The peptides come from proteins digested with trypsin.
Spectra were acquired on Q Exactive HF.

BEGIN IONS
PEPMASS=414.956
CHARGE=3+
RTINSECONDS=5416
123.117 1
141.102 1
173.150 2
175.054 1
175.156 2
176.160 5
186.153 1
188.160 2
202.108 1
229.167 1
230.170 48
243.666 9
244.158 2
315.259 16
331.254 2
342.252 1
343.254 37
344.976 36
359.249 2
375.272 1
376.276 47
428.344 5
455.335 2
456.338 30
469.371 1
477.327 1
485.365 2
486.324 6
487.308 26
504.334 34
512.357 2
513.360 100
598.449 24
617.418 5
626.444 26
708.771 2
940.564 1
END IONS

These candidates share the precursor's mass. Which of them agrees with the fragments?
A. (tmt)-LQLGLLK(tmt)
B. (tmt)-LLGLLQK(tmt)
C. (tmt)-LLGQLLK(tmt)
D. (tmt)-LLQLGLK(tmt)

B, namely (tmt)-LLGLLQK(tmt).

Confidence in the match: very strong, 99%
Fragment ions:
mz,ion
376.276,y1
504.334,y2
617.418,y3
343.254,b1
456.338,b2
513.360,b3
626.444,b4
359.249,y1-NH3
486.324,y2-H2O
487.308,y2-NH3
244.158,y2-NH3++
315.259,a1
428.344,a2
485.365,a3
598.449,a4
230.170,intact tag